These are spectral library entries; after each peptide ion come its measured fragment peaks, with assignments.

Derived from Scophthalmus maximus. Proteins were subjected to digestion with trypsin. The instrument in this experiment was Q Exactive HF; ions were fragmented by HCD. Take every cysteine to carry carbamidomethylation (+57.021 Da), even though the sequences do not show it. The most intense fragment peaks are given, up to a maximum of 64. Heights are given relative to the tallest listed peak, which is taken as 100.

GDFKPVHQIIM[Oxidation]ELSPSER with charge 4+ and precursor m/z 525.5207
110.071:9 = imm(H)
120.081:26 = imm(F)
129.102:35
136.076:11
147.113:7
157.134:6
171.149:17
173.092:9
175.119:18 = y_1
185.129:6
186.124:6
199.144:13
199.181:7
201.088:11
201.124:7 = int. LS
244.627:38 = y_4++
272.176:6
277.085:8 = int. M[Oxidation]E
288.140:9 = y_5++
298.213:6
313.187:9
391.197:18 = y_3
443.237:5
449.904:10
450.245:10
455.232:26 = b_8++
471.230:9
472.267:7
488.247:100 = y_4
497.777:8
505.269:6
511.773:25 = b_9++
517.271:7
538.280:7
542.305:8
554.320:5
565.308:6
566.312:6
568.316:33 = b_10++
575.277:77 = y_5
610.332:5
613.305:6
620.339:8
636.345:14
637.348:20
641.378:13
641.832:32 = b_11++
674.361:6
688.380:8
692.362:6
692.866:7
706.356:42 = b_12++
735.390:7
736.398:8
752.355:12
754.455:6
781.396:8 = b_7
823.416:5
835.454:7
848.453:10
849.455:13
850.456:33
964.504:7
1022.538:6 = b_9
ID confidence: 0.99

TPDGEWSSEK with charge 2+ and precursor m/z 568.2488
110.071:4
129.102:60 = y_1-H2O
130.086:32 = y_1-NH3
147.113:50 = y_1
171.113:27 = a_2
185.092:4 = int. PD-CO
199.107:14 = b_2
213.087:11 = int. PD
240.134:7
258.144:19 = y_2-H2O
276.156:16 = y_2
314.134:6 = b_3
363.190:5 = y_3
365.705:4
374.216:10
431.730:13
450.220:9 = y_4
479.248:5
487.246:14
490.288:10
496.250:8
508.718:9 = y_9-H2O++
517.725:100 = y_9++
530.946:10
531.279:7
543.296:8
559.244:11 = precursor-H2O++
562.638:20
562.969:16
598.391:4
598.812:15
599.306:6
600.338:6
601.325:8
607.815:17
619.330:17
636.299:21 = y_5
644.347:6
649.334:14
658.342:20
700.885:8
705.877:7
713.421:30
713.859:5
714.877:6
715.389:6
722.865:4
729.381:5
747.427:10
765.363:4
767.409:8
770.403:5
779.404:10
786.912:10
795.914:53
822.363:29 = y_7
842.467:20
844.406:7
862.454:7
937.390:54 = y_8
957.489:28
974.517:8
991.493:4
1034.442:13 = y_9
ID confidence: 0.99

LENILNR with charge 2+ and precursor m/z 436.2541
110.071:10
120.081:12
127.086:14
129.102:6
130.065:3
130.086:3
136.076:6
147.113:4
155.082:11
159.092:4
170.060:5
173.128:11
175.119:14 = y_1
183.112:3
183.149:2
187.107:2
187.144:2
197.129:4
200.139:8 = int. NI-CO
201.123:3
207.114:3
215.139:52 = a_2
215.166:2
225.967:2
228.135:5 = int. NI
231.113:2
243.134:27 = b_2
244.093:3 = int. EN
244.166:2
258.145:2
272.136:4 = y_2-NH3
277.642:2
288.203:2
289.163:10 = y_2
291.639:2
299.159:10
327.159:3
339.166:2 = b_3-H2O
357.176:13 = b_3
385.219:4 = y_3-NH3
387.201:2
402.246:29 = y_3
413.224:3
418.750:3
431.551:2
442.265:2
500.263:5
502.296:2
515.330:16 = y_4
532.267:2
595.297:2
597.310:14
612.344:8 = y_5-NH3
613.359:3
629.373:100 = y_5
640.347:2
672.403:15
680.383:5
712.338:2
740.404:6 = y_6-H2O
741.395:7 = y_6-NH3
758.416:35 = y_6
769.383:9
881.420:2
ID confidence: 0.99